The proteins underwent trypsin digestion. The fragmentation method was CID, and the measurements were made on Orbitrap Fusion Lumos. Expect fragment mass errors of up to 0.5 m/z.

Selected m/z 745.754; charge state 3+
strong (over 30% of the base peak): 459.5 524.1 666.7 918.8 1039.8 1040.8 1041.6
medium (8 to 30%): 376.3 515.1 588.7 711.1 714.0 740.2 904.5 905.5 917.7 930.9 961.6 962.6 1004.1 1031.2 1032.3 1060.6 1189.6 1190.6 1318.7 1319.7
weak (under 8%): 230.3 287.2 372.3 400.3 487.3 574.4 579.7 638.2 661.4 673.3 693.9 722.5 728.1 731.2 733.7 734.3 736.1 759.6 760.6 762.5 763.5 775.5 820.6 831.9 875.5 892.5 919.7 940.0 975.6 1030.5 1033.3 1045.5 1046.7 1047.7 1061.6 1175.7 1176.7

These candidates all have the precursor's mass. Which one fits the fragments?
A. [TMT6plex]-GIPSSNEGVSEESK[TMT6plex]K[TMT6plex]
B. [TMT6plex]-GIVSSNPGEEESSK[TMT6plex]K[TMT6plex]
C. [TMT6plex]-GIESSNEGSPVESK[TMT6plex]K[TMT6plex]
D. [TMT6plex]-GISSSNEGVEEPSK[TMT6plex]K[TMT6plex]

Chosen: D ([TMT6plex]-GISSSNEGVEEPSK[TMT6plex]K[TMT6plex]).

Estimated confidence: almost certain
Fragment matches: [(459.5, "y4(2+)"), (918.8, "y13(2+)"), (524.1, "y5(2+)"), (666.7, "y8(2+)"), (917.7, "y4"), (1318.7, "b11"), (961.6, "b8"), (588.7, "y6(2+)"), (904.5, "b7"), (1189.6, "b10"), (930.9, "b14(2+)"), (962.6, "b8 M+1"), (1060.6, "b9"), (376.3, "y1"), (1046.7, "y5"), (400.3, "b2"), (1175.7, "y6"), (775.5, "b6"), (1061.6, "b9 M+1"), (574.4, "b4"), (1047.7, "y5 M+1"), (731.2, "y9(2+)"), (661.4, "b5"), (287.2, "b1"), (638.2, "y7(2+)"), (487.3, "b3"), (372.3, "a2"), (820.6, "y3"), (733.7, "y2")]